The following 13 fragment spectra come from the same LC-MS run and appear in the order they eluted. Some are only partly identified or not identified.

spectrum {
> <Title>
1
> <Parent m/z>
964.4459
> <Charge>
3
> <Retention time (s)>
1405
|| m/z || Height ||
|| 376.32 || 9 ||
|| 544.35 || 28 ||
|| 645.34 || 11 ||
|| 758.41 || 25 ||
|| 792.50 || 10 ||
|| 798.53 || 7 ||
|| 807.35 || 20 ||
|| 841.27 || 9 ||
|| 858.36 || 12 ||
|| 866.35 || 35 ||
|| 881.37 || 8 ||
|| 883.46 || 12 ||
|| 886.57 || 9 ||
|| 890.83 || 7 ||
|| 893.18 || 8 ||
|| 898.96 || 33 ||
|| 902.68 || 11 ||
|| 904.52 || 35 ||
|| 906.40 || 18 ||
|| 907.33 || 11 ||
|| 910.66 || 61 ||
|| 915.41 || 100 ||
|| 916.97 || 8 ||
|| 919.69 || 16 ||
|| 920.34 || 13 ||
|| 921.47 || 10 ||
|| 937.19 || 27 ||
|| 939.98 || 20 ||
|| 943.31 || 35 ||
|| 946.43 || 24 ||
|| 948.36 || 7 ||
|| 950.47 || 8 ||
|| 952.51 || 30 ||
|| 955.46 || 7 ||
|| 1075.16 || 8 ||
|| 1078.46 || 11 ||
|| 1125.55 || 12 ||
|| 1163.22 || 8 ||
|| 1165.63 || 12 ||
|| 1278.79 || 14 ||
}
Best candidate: (+229.16)-RAS(+79.97)WASENGETDAEGTQM(+15.99)TPAK(+229.16) (confidence 0.65); else (+229.16)-RASWAS(+79.97)ENGETDAEGTQM(+15.99)TPAK(+229.16) (confidence 0.15); else (+229.16)-RASWASENGET(+79.97)DAEGTQM(+15.99)TPAK(+229.16) (confidence 0.10)
Organism: Homo sapiens
Neutral mass: 2890.316 Da
Identified fragments for the first candidate: 376.32: y1, 544.35: y3, 645.34: y4, 758.41: b12-98(2+), 792.50: y5, 798.53: b12-18(2+), 807.35: b12(2+), 841.27: y14(2+), 858.36: b14-98(2+), 881.37: b5, 920.34: y6, 950.47: b6-18, 1075.16: b18-98(2+), 1078.46: y8, 1125.55: b19-98(2+) or y19-18(2+), 1165.63: b19-18(2+), 1278.79: y10

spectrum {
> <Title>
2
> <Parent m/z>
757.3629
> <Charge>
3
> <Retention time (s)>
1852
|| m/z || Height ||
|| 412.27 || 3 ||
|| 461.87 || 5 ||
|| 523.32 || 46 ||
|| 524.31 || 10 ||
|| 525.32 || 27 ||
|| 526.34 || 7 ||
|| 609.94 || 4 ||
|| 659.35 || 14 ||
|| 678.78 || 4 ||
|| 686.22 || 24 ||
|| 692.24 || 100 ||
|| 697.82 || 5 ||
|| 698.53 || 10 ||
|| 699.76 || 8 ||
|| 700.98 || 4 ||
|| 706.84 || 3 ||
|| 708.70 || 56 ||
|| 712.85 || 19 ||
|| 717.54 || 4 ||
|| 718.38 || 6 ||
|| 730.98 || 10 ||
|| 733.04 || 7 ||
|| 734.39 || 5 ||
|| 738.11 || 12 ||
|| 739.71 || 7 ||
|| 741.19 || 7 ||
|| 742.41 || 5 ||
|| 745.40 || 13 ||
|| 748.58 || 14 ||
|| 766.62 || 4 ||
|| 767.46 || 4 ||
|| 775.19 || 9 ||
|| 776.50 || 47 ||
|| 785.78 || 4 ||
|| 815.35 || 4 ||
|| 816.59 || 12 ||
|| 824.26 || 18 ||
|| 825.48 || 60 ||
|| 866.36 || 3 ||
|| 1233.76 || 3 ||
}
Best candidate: (+229.16)-IIS(+79.97)PGSSTPSSTRS(+79.97)PPPGR (confidence 0.85)
Modified residues: a TMT 6/10/11-plex tag on the N-terminus, phosphorylation on S3 and phosphorylation on S14
Monoisotopic mass: 2269.0708 Da
Organism: Homo sapiens
Neutral mass: 2269.067 Da
Stretches of unproven order: I1-S3, P4-T12, R13-S14, P15-R19
Identified fragments: 523.32: y5, 524.31: y5 13C, 525.32: b3-98, 698.53: y14-98(2+), 712.85: b12(2+), 748.58: y7-98, 815.35: y16-18(2+), 824.26: y16(2+), 825.48: b14-98(2+)

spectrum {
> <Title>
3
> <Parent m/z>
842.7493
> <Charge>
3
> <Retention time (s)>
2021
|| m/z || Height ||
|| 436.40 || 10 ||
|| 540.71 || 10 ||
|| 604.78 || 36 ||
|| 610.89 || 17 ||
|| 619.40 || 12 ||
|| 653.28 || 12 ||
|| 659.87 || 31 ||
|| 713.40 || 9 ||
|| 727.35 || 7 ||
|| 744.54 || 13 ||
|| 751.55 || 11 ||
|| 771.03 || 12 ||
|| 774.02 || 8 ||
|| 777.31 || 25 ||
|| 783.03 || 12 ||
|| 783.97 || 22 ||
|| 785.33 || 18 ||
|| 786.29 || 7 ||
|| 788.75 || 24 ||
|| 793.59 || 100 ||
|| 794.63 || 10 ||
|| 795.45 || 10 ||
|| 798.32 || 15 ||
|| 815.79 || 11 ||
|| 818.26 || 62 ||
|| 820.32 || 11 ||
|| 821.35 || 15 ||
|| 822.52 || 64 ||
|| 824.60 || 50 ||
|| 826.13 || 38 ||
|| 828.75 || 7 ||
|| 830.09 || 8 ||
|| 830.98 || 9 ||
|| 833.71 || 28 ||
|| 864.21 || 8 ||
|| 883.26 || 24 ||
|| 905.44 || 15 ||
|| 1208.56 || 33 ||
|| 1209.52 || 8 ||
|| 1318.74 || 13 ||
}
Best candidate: (+229.16)-LQQQHSEQPPLQPS(+79.97)PVM(+15.99)TR (confidence 0.98)
Modified residues: a TMT 6/10/11-plex tag on the N-terminus, phosphorylation on S14 and oxidation on M17
Monoisotopic mass: 2525.2301 Da
Organism: Homo sapiens
Neutral mass: 2525.226 Da
Stretches of unproven order: L1-Q4, P10-Q12, P13-S14, P15-R19
Identified fragments: 540.71: b7(2+), 604.78: b8(2+), 610.89: y11-98(2+) or y16-98(3+), 619.40: y5, 653.28: b9(2+), 659.87: y11(2+), 727.35: b4, 783.03: y14-98(2+), 785.33: y7-98, 788.75: y13(2+), 822.52: b12(2+), 864.21: b5, 883.26: y7, 905.44: b14-98(2+), 1208.56: b8, 1209.52: b8 13C, 1318.74: y11

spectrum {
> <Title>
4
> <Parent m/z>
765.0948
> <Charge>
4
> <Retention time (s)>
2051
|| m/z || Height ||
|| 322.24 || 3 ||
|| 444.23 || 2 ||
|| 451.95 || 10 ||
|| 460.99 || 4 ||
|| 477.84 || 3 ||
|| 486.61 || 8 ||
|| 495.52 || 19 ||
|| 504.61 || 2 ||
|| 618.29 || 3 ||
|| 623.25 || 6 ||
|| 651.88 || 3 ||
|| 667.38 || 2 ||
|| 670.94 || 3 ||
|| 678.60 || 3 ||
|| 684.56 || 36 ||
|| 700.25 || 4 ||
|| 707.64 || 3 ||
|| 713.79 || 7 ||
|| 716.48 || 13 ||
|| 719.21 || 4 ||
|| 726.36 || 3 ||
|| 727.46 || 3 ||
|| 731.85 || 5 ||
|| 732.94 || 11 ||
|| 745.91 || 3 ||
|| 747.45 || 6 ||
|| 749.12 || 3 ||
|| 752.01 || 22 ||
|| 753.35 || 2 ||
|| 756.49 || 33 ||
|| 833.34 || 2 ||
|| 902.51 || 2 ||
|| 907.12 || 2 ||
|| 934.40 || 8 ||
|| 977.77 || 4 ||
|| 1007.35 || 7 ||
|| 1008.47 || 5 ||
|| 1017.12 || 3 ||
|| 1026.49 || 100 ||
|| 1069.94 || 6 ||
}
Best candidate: (+229.16)-VDSSTNSSPSPQQSESLS(+79.97)PAHTSDFR (confidence 0.25); else (+229.16)-VDSSTNSSPS(+79.97)PQQSESLSPAHTSDFR (confidence 0.20); else (+229.16)-VDSSTNSSPSPQQSESLSPAHTS(+79.97)DFR (confidence 0.15); else (+229.16)-VDSSTNSSPSPQQSES(+79.97)LSPAHTSDFR (confidence 0.10)
Neutral mass: 3056.350 Da
Identified fragments for the first candidate: 322.24: y2, 444.23: b2, 618.29: b4, 684.56: y18(3+), 719.21: b5, 934.40: y16(2+), 1007.35: b8, 1008.47: b8 13C

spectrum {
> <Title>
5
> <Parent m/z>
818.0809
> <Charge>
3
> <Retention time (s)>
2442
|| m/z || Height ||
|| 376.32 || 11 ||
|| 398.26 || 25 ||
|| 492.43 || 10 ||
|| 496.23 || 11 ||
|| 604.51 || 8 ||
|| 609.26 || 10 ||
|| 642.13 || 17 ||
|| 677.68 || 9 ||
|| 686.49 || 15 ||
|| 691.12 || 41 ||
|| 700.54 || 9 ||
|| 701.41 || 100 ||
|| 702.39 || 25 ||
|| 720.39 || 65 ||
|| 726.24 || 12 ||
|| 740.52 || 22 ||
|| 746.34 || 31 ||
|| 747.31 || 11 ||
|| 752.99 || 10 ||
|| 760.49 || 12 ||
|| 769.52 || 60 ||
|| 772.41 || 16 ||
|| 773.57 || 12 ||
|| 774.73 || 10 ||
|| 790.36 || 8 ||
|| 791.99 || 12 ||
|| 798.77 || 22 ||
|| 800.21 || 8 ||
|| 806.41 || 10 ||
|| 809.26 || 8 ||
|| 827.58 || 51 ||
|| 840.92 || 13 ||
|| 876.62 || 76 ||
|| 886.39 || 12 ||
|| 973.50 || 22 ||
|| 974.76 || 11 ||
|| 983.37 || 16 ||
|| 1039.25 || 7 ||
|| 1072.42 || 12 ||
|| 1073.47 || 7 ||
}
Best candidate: (+229.16)-HLEHAPS(+79.97)PSDVSNAPEVK(+229.16) (confidence 0.95)
Modified residues: a TMT 6/10/11-plex tag on the N-terminus, phosphorylation on S7 and a TMT 6/10/11-plex tag on K18
Monoisotopic mass: 2451.2201 Da
Organism: Homo sapiens
Neutral mass: 2451.221 Da
Stretches of unproven order: H1-E3, A5-S7, P8-D10, E16-V17
Identified fragments: 376.32: y1, 492.43: b7-98(2+), 604.51: y3, 609.26: b3, 686.49: y11(2+), 691.12: b10(2+) or b11-98(2+), 701.41: y4, 702.39: y4 13C, 740.52: b11(2+), 746.34: b4, 747.31: b4 13C, 769.52: y13-98(2+) or y12(2+), 772.41: y5, 791.99: b13-98(2+), 809.26: y13-18(2+), 827.58: b14-98(2+), 840.92: b13(2+), 876.62: b14(2+), 886.39: y6, 973.50: y7, 983.37: b7-98, 1039.25: b17(2+), 1072.42: y8, 1073.47: y8 13C

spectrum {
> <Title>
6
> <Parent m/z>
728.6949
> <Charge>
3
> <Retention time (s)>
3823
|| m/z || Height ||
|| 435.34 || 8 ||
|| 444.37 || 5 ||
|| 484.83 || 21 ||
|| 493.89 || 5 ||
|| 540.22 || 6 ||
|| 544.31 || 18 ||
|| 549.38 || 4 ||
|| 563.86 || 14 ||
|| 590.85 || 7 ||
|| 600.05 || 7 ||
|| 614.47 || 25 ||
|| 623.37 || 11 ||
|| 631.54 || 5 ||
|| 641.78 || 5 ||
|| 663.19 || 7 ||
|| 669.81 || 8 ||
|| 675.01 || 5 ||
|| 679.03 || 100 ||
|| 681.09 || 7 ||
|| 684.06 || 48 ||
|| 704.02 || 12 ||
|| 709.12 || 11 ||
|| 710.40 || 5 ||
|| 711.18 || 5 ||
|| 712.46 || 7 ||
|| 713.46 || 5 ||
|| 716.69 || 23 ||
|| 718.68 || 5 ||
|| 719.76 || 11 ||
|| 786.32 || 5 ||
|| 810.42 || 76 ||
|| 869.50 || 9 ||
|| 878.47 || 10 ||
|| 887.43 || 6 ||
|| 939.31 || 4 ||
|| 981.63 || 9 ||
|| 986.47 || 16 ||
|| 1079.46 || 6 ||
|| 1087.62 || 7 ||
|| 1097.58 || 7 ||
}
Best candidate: (+229.16)-SIQDLTVTGTEPGQVS(+79.97)SR (confidence 0.45); else (+229.16)-SIQDLTVTGTEPGQVSS(+79.97)R (confidence 0.45)
Organism: Homo sapiens
Neutral mass: 2183.063 Da
Identified fragments for the first candidate: 544.31: b8(2+), 549.38: y10(2+), 563.86: b9-18(2+), 614.47: b10-18(2+), 623.37: b10(2+), 679.03: b11-18(2+), 712.46: y7-98, 786.32: b5, 810.42: y7, 887.43: b6, 939.31: y8, 986.47: b7, 1079.46: y10-18, 1087.62: b8, 1097.58: y10

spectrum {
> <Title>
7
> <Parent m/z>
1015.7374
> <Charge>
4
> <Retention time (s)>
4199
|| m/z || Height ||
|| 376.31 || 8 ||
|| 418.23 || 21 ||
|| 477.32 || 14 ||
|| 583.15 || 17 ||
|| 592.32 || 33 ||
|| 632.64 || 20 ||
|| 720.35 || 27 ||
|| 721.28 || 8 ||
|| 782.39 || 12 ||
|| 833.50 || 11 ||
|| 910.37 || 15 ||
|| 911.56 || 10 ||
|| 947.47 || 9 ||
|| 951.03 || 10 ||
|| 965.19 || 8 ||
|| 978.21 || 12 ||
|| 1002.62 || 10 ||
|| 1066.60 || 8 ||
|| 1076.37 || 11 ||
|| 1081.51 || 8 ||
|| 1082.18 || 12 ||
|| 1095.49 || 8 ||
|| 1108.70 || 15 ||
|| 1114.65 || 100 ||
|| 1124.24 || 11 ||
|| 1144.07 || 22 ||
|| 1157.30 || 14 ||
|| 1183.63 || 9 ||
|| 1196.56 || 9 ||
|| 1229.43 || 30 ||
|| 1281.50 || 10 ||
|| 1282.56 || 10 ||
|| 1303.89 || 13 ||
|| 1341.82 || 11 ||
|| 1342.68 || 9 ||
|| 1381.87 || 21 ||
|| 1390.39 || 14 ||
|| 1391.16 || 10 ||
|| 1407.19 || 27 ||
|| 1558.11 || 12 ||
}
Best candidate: (+229.16)-GMPPGLQGQSVSS(+79.97)GSSEIK(+229.16)SDDEGDENLQDTK(+229.16) (confidence 0.20); else (+229.16)-GMPPGLQGQSVSSGSSEIK(+229.16)S(+79.97)DDEGDENLQDTK(+229.16) (confidence 0.15); else (+229.16)-GMPPGLQGQSVSSGSS(+79.97)EIK(+229.16)SDDEGDENLQDTK(+229.16) (confidence 0.15); else (+229.16)-GMPPGLQGQSVSSGS(+79.97)SEIK(+229.16)SDDEGDENLQDTK(+229.16) (confidence 0.15)
Neutral mass: 4058.920 Da
Identified fragments for the first candidate: 376.31: y1, 418.23: b2, 477.32: y2, 592.32: y3, 720.35: y4, 721.28: y4 13C, 782.39: b6, 833.50: y5, 910.37: b7, 911.56: b7 13C, 947.47: y6, 1095.49: b9, 1183.63: b19(2+), 1281.50: b11, 1390.39: y21(2+)

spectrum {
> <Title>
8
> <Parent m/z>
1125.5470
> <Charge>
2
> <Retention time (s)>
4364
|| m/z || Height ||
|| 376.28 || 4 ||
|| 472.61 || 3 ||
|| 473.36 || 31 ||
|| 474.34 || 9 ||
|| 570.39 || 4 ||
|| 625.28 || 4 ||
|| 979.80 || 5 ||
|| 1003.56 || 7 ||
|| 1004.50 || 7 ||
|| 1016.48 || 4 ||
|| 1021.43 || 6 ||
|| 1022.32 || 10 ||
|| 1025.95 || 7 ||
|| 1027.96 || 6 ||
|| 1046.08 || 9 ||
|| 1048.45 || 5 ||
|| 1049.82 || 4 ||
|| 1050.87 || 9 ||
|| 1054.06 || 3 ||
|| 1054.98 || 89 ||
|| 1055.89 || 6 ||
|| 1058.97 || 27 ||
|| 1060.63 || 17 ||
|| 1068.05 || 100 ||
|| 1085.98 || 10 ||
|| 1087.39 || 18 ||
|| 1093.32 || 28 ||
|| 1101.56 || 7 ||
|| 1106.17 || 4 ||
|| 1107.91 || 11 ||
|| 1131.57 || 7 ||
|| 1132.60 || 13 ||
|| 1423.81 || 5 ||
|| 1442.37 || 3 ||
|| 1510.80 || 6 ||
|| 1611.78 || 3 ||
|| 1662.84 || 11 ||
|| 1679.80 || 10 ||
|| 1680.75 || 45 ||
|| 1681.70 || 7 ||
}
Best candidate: (+229.16)-GGLLTSEEDSGFSTS(+79.97)PK(+229.16) (confidence 0.60); else (+229.16)-GGLLTSEEDSGFS(+79.97)TSPK(+229.16) (confidence 0.15); else (+229.16)-GGLLTSEEDSGFST(+79.97)SPK(+229.16) (confidence 0.10); else (+229.16)-GGLLTSEEDS(+79.97)GFSTSPK(+229.16) (confidence 0.05)
Organism: Homo sapiens
Neutral mass: 2249.079 Da
Identified fragments for the first candidate: 376.28: y1, 473.36: y2, 474.34: y2 13C, 570.39: b4, 1016.48: b8, 1021.43: y8-98, 1101.56: y8-18, 1131.57: b9, 1662.84: y13-18, 1679.80: b15-98, 1680.75: y13, 1681.70: y13 13C

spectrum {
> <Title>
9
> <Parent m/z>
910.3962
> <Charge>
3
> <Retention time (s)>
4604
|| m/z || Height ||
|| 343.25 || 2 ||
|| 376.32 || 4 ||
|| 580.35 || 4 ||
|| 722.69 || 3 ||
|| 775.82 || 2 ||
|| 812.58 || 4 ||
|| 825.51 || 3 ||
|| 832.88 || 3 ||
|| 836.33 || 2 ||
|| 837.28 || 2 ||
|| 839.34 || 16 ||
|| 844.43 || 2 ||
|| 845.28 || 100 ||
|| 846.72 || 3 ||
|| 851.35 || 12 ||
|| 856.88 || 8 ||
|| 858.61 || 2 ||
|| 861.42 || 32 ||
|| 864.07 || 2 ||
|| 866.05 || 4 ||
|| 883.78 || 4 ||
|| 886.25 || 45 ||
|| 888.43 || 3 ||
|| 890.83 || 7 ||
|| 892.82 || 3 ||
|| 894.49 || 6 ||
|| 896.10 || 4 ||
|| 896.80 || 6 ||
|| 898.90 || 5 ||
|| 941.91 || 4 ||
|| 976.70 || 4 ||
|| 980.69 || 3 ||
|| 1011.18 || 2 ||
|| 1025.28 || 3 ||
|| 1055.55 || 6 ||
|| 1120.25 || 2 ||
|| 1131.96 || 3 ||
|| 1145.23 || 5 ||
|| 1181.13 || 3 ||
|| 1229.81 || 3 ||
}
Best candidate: (+229.16)-SK(+229.16)GES(+79.97)DDFHMDFDS(+79.97)AVAPR (confidence 0.45); else (+229.16)-S(+79.97)K(+229.16)GESDDFHMDFDS(+79.97)AVAPR (confidence 0.45)
Organism: Homo sapiens
Neutral mass: 2728.167 Da
Identified fragments for the first candidate: 343.25: y3, 580.35: b7-98(2+), 722.69: b9-98(2+), 844.43: y8-98, 845.28: b11-98(2+), 851.35: y14(2+), 886.25: y15-98(2+), 894.49: b11(2+), 976.70: b13-98(2+), 1145.23: b16-98(2+)

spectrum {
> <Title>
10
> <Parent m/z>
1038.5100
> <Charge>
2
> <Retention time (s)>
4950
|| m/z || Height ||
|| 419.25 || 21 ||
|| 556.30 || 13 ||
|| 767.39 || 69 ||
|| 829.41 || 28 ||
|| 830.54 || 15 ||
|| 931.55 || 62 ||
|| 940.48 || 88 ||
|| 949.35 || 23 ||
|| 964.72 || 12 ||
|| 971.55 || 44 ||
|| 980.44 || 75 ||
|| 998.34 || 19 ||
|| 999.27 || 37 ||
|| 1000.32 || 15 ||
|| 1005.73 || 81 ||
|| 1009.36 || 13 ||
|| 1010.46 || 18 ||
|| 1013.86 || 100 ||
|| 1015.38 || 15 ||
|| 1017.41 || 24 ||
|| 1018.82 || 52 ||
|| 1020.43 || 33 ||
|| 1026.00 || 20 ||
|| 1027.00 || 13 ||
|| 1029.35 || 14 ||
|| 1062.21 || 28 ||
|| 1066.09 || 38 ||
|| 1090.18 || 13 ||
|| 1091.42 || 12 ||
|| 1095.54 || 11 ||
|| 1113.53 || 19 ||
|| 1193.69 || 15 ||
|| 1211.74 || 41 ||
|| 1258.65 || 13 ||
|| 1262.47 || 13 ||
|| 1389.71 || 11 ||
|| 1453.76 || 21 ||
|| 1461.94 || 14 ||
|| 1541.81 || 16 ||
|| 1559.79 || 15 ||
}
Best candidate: (+229.16)-QVVQT(+79.97)PNTVLST(+79.97)PFR (confidence 0.65); else (+229.16)-QVVQT(+79.97)PNTVLS(+79.97)TPFR (confidence 0.25)
Organism: Homo sapiens
Neutral mass: 2075.005 Da
Identified fragments for the first candidate: 419.25: y3, 556.30: b3, 767.39: b5-98, 1029.35: parent-18(2+), 1113.53: y10-98, 1193.69: y10-18, 1211.74: y10, 1258.65: b9-18, 1389.71: b10, 1559.79: b12-98

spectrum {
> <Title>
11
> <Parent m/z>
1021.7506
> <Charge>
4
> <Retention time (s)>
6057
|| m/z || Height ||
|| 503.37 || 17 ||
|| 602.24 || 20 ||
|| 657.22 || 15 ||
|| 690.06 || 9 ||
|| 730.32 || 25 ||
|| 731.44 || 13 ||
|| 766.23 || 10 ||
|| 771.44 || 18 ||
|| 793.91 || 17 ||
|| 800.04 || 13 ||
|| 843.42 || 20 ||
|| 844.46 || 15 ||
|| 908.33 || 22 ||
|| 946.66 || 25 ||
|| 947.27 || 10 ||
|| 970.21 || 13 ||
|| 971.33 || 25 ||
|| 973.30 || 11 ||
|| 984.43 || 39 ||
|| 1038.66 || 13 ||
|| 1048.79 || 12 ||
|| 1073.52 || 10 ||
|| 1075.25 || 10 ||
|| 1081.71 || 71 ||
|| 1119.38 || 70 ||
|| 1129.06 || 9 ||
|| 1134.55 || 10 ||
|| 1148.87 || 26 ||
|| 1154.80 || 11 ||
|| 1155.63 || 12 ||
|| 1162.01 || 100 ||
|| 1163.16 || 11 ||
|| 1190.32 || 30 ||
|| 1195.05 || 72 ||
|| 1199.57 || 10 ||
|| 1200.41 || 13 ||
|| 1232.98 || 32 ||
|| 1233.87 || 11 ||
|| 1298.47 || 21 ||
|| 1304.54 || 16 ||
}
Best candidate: (+229.16)-RK(+229.16)GSDDDGGDS(+79.97)PVQDIDTPEVDLYQLQVNTLR (confidence 0.45); else (+229.16)-RK(+229.16)GS(+79.97)DDDGGDSPVQDIDTPEVDLYQLQVNTLR (confidence 0.25); else (+229.16)-RK(+229.16)GSDDDGGDSPVQDIDT(+79.97)PEVDLYQLQVNTLR (confidence 0.15)
Organism: Homo sapiens
Neutral mass: 4082.973 Da
Identified fragments for the first candidate: 503.37: y4, 602.24: y5, 730.32: y6, 731.44: y6 13C, 766.23: b17(3+) or b11-98(2+), 843.42: y7, 908.33: b21(3+), 946.66: b22(3+), 971.33: y8, 984.43: b23(3+) or b5-18, 1038.66: b24(3+), 1134.55: y9, 1148.87: b17(2+), 1162.01: b28-98(3+) or b27(3+)

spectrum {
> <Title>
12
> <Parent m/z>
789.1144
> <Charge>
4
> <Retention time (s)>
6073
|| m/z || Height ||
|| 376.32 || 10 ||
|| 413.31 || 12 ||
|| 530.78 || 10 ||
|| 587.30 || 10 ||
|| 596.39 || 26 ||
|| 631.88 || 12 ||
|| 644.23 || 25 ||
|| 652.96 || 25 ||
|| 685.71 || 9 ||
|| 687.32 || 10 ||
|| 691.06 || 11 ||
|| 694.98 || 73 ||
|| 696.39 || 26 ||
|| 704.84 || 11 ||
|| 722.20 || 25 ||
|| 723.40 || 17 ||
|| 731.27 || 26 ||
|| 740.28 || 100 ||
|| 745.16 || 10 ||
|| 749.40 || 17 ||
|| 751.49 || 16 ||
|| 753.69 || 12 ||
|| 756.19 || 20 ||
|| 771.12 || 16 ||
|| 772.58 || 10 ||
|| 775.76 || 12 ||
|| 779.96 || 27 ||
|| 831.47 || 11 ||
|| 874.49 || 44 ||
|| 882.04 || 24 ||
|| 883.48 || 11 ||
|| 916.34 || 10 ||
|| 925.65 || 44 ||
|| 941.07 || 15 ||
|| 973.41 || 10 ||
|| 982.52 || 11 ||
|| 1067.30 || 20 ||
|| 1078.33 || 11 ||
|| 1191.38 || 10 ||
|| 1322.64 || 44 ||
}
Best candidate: (+229.16)-S(+79.97)PLDPDSGLLSC(+57.02)TLPNGFGGQSGPEGER (confidence 0.85)
Modified residues: a TMT 6/10/11-plex tag on the N-terminus, phosphorylation on S1 and carbamidomethylation on C12
Monoisotopic mass: 3152.4325 Da
Organism: Homo sapiens
Neutral mass: 3152.428 Da
Stretches of unproven order: S1-D4, P5-S7, C12-T13, P15-F18, G20-Q21, P24-R28
Identified fragments: 587.30: y5, 596.39: b9(2+), 644.23: y6, 652.96: b10(2+), 694.98: y14(2+), 722.20: b4, 731.27: y7, 751.49: y15(2+), 874.49: b14-18(2+), 882.04: y17(2+), 883.48: b14(2+), 916.34: y9, 925.65: y18(2+), 973.41: y10, 1067.30: y21(2+), 1078.33: b8, 1191.38: b9

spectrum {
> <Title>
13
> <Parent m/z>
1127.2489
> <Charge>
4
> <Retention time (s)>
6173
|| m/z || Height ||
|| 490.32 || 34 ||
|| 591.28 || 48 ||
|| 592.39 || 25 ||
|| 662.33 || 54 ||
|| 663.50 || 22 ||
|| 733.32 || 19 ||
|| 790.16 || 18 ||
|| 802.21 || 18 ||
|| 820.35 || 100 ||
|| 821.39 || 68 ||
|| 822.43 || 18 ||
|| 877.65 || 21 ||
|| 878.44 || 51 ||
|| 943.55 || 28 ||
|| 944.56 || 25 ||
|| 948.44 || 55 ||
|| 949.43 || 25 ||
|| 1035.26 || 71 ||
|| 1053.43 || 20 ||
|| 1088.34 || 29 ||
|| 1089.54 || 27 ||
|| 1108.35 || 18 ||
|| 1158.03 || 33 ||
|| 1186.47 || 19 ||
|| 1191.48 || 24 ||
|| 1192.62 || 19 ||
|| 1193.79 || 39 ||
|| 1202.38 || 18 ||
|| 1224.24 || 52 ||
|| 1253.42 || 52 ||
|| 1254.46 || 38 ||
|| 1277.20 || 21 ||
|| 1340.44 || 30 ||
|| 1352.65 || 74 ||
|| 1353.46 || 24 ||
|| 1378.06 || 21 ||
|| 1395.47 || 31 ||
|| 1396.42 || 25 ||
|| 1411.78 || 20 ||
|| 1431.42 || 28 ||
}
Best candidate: (+229.16)-SQSEESASAFSADDLMSIDLAEQM(+15.99)ANDS(+79.97)DDSISAATNK(+229.16) (confidence 0.30); else (+229.16)-SQSEESASAFSADDLMSIDLAEQM(+15.99)ANDSDDS(+79.97)ISAATNK(+229.16) (confidence 0.25); else (+229.16)-SQSEESASAFSADDLMS(+79.97)IDLAEQM(+15.99)ANDSDDSISAATNK(+229.16) (confidence 0.15); else (+229.16)-SQSEESASAFSADDLM(+15.99)SIDLAEQMANDS(+79.97)DDSISAATNK(+229.16) (confidence 0.15)
Organism: Homo sapiens
Neutral mass: 4504.966 Da
Identified fragments for the first candidate: 490.32: y2, 591.28: y3, 592.39: y3 13C, 662.33: y4, 663.50: y4 13C, 733.32: y5, 790.16: b5, 820.35: y6, 821.39: y6 13C, 943.55: b16(2+), 948.44: b7, 949.43: b7 13C, 1035.26: b8, 1088.34: b9-18, 1158.03: b20(2+), 1253.42: b10, 1254.46: b10 13C, 1340.44: b11, 1395.47: b24(2+), 1411.78: b12

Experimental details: Organism(s): Homo sapiens. Experimental condition: strain: HEK293T; material: cells; extract: phosphopeptide enrichment (Fe-NTA); fraction: 5. The protease used was trypsin. For these measurements the instrument was Orbitrap Fusion Lumos and fragmentation was done by CID. Low-resolution MS/MS; allow 0.5 m/z on fragment masses.